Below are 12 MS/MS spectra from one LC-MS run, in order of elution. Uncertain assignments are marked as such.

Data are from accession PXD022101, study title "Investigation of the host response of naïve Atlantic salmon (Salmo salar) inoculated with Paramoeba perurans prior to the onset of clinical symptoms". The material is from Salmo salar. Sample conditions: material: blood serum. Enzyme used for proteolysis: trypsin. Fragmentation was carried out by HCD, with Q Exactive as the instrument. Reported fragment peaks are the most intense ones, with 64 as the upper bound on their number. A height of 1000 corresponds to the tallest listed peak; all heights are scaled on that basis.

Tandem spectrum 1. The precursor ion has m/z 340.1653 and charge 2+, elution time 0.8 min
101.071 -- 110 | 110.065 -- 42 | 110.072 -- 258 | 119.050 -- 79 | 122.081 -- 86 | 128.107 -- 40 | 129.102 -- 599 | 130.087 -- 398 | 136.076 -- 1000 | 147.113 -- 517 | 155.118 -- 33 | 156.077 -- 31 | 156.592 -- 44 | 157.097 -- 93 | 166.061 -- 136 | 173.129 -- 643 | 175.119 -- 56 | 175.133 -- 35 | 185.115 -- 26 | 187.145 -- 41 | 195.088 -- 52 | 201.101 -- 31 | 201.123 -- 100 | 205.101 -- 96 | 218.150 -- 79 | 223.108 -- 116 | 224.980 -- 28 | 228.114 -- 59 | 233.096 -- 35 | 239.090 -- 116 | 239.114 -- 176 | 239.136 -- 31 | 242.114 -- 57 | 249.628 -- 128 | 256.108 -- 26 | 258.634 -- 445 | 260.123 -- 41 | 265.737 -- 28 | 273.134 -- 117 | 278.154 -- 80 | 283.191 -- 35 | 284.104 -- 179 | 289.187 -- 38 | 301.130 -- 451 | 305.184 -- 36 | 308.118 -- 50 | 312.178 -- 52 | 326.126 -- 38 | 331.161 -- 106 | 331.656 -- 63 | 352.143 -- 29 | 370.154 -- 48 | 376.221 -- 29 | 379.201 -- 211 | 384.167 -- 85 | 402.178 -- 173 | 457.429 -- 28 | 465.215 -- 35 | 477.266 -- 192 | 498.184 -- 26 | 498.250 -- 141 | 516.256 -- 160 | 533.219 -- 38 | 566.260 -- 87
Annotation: no assignments
Candidate sequences: unknown

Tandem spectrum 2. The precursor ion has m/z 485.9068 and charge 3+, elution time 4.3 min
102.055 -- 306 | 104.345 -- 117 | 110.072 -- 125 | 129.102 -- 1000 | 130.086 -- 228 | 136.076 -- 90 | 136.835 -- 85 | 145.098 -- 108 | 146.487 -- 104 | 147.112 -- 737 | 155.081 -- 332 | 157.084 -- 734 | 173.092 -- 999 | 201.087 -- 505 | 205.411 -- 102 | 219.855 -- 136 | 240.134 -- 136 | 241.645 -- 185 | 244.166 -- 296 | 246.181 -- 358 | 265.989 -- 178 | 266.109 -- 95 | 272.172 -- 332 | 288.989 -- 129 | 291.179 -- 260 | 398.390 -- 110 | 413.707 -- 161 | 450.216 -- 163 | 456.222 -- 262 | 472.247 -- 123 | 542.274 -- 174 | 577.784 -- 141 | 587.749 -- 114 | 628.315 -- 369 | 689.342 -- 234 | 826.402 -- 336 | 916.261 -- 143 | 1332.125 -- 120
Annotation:
imm. E 102.055
imm. H 110.072
y1-H2O 129.102
y1-NH3 130.086
y1 147.112
a2 173.092
b2 201.087
y2 246.181
y7++ 413.707
y9++ 542.274
y10++ 577.784
y11++ 628.315
y6 689.342
y7 826.402
Candidate sequences:
1) AETAEKHGEEQVK (confidence 99%)
Precursor error: -1.1 ppm | Residues the ladder does not order: A1-E2, E5-K6, G8-Q11

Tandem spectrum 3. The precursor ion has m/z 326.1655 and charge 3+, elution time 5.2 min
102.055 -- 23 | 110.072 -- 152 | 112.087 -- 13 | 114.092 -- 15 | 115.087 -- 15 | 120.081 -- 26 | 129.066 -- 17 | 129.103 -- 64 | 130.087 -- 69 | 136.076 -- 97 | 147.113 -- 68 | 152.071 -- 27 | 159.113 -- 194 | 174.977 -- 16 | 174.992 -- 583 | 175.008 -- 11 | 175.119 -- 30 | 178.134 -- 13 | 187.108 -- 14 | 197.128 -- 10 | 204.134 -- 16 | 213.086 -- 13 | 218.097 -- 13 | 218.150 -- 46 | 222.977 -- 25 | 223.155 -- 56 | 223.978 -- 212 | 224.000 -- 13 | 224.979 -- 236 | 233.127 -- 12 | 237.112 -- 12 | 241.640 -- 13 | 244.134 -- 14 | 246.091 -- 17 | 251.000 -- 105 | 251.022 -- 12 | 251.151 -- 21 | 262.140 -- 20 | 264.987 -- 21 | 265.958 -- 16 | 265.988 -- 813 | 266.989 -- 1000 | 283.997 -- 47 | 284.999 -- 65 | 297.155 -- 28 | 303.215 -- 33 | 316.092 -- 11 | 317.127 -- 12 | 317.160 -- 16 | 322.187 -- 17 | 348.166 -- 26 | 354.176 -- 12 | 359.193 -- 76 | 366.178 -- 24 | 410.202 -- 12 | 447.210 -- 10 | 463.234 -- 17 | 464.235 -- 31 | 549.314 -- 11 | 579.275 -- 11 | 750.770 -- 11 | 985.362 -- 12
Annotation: no assignments
Candidate sequences: no reliable match

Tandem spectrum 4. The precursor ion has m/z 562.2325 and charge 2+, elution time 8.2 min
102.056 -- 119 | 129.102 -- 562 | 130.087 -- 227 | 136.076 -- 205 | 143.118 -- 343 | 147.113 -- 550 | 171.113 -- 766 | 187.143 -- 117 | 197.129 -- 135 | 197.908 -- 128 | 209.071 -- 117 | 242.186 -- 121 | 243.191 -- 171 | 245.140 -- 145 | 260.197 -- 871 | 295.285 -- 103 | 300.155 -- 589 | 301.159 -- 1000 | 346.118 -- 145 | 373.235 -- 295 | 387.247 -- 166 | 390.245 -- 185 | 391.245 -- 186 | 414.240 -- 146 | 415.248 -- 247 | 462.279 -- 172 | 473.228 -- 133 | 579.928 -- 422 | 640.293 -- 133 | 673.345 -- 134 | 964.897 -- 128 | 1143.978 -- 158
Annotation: no assignments
Candidate sequences: none found

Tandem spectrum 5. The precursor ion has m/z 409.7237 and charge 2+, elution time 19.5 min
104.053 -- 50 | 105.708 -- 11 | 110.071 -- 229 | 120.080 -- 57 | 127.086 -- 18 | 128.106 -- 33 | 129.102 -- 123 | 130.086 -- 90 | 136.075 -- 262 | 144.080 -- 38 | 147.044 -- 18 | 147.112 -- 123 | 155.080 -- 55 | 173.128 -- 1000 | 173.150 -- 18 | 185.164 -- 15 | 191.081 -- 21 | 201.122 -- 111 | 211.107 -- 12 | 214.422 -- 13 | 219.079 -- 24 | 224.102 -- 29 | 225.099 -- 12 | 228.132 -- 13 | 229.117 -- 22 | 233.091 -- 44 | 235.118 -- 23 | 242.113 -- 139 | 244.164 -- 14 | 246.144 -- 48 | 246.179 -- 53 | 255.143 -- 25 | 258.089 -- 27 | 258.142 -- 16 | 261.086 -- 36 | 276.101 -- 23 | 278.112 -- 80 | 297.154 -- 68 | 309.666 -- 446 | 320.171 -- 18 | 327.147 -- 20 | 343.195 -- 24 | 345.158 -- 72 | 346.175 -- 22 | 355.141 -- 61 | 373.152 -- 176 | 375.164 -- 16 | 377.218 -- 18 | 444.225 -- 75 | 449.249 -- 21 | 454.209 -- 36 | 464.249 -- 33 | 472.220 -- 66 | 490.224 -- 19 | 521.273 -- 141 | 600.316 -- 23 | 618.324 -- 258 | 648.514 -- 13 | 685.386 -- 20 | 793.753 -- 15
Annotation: no assignments
Candidate sequences: no confident match

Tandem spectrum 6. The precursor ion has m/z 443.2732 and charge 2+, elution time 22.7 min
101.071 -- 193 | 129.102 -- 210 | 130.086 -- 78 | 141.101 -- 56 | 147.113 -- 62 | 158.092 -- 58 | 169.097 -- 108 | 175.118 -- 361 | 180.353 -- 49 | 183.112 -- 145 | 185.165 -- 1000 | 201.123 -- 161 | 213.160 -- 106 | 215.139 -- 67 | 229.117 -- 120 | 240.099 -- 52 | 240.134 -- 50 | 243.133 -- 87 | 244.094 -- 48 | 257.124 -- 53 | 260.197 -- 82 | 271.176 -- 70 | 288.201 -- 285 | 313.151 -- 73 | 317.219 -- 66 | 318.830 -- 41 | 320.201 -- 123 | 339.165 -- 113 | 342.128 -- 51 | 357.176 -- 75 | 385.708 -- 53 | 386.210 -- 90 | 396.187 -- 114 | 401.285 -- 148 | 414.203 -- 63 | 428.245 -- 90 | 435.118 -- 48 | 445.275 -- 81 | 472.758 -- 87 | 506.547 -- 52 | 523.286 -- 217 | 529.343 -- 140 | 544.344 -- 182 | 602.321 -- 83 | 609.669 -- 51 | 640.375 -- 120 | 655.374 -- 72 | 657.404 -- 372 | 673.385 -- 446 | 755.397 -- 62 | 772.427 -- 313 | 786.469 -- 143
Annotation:
imm. Q 101.071
y1-H2O 129.102
y1-NH3 130.086
y1 147.113
a2 185.165
b2 213.160
y2 260.197
y3 317.219
internal-EVQ-H2O 339.165
internal-EVQ 357.176
y4-NH3 428.245
y4 445.275
y5 544.344
y6-H2O 655.374
y6 673.385
y7 786.469
Candidate sequences:
1) VIEVQGIK (confidence 99%)
Precursor error: -1.4 ppm | Source protein: Fast myotomal muscle troponin-I (LOC100136569, O13093) | Residues the ladder does not order: none

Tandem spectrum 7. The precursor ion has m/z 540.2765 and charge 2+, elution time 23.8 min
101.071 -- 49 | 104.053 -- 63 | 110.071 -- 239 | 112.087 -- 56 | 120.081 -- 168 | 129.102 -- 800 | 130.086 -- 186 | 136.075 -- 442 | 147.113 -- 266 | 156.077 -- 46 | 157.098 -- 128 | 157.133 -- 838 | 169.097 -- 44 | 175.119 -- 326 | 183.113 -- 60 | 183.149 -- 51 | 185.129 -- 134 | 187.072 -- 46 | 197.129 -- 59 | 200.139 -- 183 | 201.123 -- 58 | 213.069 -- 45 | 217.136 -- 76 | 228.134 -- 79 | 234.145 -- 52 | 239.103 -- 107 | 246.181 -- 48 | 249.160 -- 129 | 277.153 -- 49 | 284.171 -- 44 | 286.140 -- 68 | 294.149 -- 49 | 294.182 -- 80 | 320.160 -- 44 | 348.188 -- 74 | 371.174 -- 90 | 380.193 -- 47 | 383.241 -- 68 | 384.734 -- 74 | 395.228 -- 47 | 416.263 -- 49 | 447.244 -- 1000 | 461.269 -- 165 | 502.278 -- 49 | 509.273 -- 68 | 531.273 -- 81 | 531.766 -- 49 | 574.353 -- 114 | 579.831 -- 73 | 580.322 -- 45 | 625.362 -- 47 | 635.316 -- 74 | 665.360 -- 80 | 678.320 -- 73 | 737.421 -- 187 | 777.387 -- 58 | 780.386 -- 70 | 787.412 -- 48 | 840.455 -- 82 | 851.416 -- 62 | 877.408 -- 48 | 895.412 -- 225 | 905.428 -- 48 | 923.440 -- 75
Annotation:
imm. F 120.081
y1-H2O 129.102
y1-NH3 130.086
y1 147.113
a2 157.133
b2 185.129
y2-NH3 277.153
y2 294.182
y3 395.228
y4 509.273
parent-H2O++ 531.273
y6 665.360
y7 780.386
y8-H2O 877.408
y8 895.412
Candidate sequences:
1) AIDDGVNTFK (confidence 90%)
Precursor error: +8.3 ppm | Residues the ladder does not order: A1-I2, G5-V6

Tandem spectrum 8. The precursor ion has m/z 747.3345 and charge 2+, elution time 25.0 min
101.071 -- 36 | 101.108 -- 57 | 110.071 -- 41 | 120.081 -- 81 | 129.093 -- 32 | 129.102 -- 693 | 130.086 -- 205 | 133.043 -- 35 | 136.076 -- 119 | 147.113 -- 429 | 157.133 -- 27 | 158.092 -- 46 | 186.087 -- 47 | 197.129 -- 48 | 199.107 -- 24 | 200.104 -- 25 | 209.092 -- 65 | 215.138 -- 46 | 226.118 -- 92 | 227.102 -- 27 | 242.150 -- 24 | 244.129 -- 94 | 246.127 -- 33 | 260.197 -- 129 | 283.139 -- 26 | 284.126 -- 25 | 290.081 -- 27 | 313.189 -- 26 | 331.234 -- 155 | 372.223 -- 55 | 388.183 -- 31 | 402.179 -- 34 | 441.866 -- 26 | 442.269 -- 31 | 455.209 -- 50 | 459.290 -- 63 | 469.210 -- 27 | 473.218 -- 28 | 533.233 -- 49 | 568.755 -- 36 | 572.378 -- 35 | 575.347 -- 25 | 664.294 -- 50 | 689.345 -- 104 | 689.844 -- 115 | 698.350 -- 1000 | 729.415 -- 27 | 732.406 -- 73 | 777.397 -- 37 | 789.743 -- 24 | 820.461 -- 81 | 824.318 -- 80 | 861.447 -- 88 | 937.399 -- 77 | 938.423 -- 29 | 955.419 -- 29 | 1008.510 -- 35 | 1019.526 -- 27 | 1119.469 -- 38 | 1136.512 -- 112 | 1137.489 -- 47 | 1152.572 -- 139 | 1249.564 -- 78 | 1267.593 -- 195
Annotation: no assignments
Candidate sequences: unassigned

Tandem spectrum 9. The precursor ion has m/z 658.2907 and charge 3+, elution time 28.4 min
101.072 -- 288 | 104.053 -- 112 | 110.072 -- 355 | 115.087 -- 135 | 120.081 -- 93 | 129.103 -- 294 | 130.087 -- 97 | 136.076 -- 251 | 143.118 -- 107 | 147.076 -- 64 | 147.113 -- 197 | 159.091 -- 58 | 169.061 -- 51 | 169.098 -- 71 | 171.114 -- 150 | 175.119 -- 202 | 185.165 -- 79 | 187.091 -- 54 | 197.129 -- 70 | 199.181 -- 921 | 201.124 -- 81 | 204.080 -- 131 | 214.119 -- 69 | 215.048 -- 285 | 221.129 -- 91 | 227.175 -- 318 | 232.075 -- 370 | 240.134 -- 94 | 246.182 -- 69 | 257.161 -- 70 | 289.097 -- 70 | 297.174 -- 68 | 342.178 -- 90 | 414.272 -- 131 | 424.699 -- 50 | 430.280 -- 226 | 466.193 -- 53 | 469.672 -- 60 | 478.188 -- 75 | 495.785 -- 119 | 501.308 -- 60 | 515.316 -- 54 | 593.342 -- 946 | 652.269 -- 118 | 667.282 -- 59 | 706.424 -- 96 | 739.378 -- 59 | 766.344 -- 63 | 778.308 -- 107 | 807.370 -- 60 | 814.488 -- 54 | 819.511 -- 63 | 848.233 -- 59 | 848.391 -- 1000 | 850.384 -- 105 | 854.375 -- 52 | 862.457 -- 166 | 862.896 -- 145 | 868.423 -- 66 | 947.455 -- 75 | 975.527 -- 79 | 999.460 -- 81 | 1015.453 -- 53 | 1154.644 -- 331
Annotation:
imm. Q 101.072
imm. M 104.053
imm. H 110.072
imm. W 159.091
y1 175.119
a2 204.080
b2 232.075
y6++ 424.699
y3 466.193
y4 652.269
y13++ 807.370
y6 848.391
y7 947.455
Candidate sequences:
1) AC(cam)QGQETNHVPVWC(cam)MR (confidence 90%)
Precursor error: +0.0 ppm | Source protein: Uroporphyrinogen decarboxylase (LOC106569255, A0A1S3LYL2) | Residues the ladder does not order: A1-C2, G4-H9, P11-V12, C14-M15

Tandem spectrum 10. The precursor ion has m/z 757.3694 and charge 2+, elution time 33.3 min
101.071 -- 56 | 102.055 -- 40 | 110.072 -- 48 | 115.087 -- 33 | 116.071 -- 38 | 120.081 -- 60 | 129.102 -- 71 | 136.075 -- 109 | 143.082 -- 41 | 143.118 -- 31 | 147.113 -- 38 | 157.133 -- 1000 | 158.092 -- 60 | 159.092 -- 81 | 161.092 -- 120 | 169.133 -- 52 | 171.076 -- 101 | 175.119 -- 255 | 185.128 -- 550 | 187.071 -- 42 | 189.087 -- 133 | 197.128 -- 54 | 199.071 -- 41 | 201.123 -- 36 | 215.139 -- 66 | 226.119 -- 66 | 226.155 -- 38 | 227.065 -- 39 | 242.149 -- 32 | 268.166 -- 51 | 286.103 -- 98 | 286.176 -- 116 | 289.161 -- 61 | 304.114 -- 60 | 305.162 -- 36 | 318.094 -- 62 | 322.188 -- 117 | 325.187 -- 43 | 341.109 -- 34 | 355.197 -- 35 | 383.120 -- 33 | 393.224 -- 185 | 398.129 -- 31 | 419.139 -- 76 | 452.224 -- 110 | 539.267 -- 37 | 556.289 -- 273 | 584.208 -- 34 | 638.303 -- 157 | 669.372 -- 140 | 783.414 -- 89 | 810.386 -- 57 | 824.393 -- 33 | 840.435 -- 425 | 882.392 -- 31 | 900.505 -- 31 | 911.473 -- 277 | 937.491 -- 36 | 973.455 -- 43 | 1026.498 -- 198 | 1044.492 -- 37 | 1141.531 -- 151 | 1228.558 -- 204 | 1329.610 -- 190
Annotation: no assignments
Candidate sequences: no reliable match

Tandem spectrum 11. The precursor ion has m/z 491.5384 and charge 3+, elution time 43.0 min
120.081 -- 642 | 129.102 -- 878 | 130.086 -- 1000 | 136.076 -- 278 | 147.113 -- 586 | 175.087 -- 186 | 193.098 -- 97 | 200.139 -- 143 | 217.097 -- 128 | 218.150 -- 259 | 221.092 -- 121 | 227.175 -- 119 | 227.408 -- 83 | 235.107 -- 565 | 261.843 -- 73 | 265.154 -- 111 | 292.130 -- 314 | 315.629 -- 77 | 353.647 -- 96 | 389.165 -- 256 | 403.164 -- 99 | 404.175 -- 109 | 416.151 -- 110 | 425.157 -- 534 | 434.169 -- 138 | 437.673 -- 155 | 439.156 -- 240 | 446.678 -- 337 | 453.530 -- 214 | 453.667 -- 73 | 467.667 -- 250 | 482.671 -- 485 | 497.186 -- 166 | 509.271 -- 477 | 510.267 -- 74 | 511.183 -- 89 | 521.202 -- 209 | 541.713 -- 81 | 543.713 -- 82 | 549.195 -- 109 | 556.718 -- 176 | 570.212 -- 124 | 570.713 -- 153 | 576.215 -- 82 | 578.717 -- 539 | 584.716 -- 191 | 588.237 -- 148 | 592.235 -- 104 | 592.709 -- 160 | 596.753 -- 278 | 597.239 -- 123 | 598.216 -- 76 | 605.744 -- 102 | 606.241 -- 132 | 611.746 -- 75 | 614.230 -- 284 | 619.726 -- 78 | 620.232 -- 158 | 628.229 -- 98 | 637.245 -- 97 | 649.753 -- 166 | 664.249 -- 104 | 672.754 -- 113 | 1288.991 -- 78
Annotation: no assignments
Candidate sequences: none found

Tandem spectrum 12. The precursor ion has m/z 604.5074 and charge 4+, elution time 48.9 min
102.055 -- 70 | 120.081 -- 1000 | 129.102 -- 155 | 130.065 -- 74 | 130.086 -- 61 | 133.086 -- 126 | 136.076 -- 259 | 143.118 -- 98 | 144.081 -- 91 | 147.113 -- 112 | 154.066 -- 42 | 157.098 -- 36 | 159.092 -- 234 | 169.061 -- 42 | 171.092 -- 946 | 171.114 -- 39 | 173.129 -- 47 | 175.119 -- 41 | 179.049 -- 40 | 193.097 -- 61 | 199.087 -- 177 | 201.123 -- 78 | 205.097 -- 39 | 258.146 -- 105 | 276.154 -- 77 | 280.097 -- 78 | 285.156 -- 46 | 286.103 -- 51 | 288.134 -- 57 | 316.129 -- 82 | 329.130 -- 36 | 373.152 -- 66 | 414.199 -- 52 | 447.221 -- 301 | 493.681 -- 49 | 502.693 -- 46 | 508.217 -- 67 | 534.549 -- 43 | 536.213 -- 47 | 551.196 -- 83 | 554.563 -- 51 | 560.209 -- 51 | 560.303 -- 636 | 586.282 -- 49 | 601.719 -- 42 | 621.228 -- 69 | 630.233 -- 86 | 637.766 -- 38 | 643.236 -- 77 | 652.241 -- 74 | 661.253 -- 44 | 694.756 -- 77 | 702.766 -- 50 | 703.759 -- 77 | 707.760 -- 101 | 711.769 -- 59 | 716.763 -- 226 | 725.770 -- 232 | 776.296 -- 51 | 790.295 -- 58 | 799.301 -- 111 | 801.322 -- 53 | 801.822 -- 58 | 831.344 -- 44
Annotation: no assignments
Candidate sequences: no confident match